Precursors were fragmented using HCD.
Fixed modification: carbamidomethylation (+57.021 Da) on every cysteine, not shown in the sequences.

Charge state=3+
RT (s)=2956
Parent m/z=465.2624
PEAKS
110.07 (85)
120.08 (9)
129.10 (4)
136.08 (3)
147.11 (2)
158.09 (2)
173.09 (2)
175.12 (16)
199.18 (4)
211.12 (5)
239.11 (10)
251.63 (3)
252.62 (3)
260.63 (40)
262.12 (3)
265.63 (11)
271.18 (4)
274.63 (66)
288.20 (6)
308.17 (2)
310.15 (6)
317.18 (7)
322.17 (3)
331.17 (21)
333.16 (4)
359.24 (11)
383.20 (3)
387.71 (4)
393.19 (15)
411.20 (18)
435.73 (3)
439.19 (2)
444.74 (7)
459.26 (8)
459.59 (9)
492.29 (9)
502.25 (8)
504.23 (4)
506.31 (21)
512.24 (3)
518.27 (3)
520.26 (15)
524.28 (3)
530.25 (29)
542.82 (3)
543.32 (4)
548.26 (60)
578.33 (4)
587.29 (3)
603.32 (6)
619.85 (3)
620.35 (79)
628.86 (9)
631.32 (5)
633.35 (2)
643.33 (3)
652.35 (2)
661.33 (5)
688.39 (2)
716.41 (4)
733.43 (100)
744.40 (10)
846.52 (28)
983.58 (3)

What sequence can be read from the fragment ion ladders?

Given a precursor m/z of 465.2624 and a charge of 3+, the neutral mass equals 1392.765 Da.

y ladder from the C-terminus, baseline water + proton = 19.018:
y1 175.12: +156.10 = R
y2 288.20: +113.08 = L/I
y3 359.24: +71.04 = A
y4 506.31: +147.07 = F
y5 620.35: +114.04 = N
y6 733.43: +113.08 = L/I
y7 846.52: +113.09 = L/I
y8 983.58: +137.06 = H
The gap from the last y ion to the whole peptide (MH+) is 410.19, which corresponds to unidentified residues

b series, N-terminal end first, starting from the mass of a proton (1.007):
b2 239.11: +238.10 = tentatively H + T, order unknown
b3 310.15: +71.04 = A
b4 411.20: +101.05 = T
b5 548.26: +137.06 = H
b6 661.33: +113.07 = L/I

Sequence with mass gaps: <238.10>ATHLLNFALR. Leu and Ile weigh the same, so both are written L.

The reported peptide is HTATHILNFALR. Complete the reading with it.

238.10 Da is HT, whose residues add up to 238.107.
The peptide's calculated mass is 1392.763 Da.

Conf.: near certain
Fragment ions:
110.07,imm(H)
120.08,imm(F)
158.09,y1-NH3+
173.09,internal TA
175.12,y1+
211.12,a2+
239.11,b2+
262.12,internal NF
265.63,b5-H2O++
271.18,y2-NH3+
274.63,b5++
288.20,y2+
310.15,b3+
322.17,b6-H2O++
331.17,b6++
333.16,internal NFA
359.24,y3+
383.20,a4+
387.71,b7++
393.19,b4-H2O+
411.20,b4+
435.73,b8-H2O++
444.74,b8++
459.26,p-H2O+++
459.59,p-NH3+++
492.29,y8++
506.31,y4+
518.27,b9++
520.26,a5+
530.25,b5-H2O+
542.82,y9++
543.32,y9++ isotope
548.26,b5+
578.33,y10++
603.32,y5-NH3+
619.85,y11-H2O++
620.35,y5+
628.86,y11++
633.35,a6+
643.33,b6-H2O+
661.33,b6+
716.41,y6-NH3+
733.43,y6+
846.52,y7+
983.58,y8+